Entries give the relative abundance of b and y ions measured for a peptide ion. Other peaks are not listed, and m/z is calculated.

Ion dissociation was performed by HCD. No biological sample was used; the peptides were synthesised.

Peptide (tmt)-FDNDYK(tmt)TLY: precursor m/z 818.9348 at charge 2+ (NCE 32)
377.2386 | 20 "b1"
492.2656 | 62 "b2"
606.3085 | 10 "b3"
621.3320 | 43 "b6++"
671.8558 | 57 "b7++"
721.3354 | 100 "b4"
728.3978 | 55 "b8++"
753.4708 | 22 "y4"
884.3987 | 18 "b5"
916.5341 | 60 "y5"
1031.5610 | 6 "y6"
1145.6040 | 27 "y7"
1241.6566 | 2 "b6"
1260.6310 | 19 "y8"

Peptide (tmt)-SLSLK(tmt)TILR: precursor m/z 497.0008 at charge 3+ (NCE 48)
175.1190 | 100 "y1"
288.2030 | 10 "y2"
317.2022 | 29 "b1"
401.2871 | 7 "y3"
430.2863 | 22 "b2"
486.8420 | 3 "y6++"
494.3338 | 51 "b5++"
502.3347 | 9 "y4"
517.3184 | 44 "b3"
530.3580 | 8 "y7++"
544.8576 | 31 "b6++"
586.9000 | 4 "y8++"
601.3997 | 5 "b7++"
630.4024 | 17 "b4"
1059.7087 | 2 "y7"

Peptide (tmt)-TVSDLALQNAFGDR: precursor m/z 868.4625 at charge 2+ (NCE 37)
175.1190 | 81 "y1"
290.1459 | 3 "y2"
331.2179 | 64 "b1"
347.1674 | 9 "y3"
430.2863 | 30 "b2"
494.2358 | 10 "y4"
517.3184 | 13 "b3"
565.2729 | 13 "y5"
632.3453 | 100 "b4"
679.3158 | 11 "y6"
745.4293 | 41 "b5"
807.3744 | 11 "y7"
816.4664 | 79 "b6"
920.4584 | 14 "y8"
929.5505 | 29 "b7"
991.4955 | 21 "y9"
1057.6091 | 11 "b8"
1104.5796 | 62 "y10"
1171.6520 | 8 "b9"
1219.6066 | 10 "y11"
1242.6891 | 5 "b10"
1306.6385 | 26 "y12"
1405.7070 | 20 "y13"
1561.8059 | 12 "b13"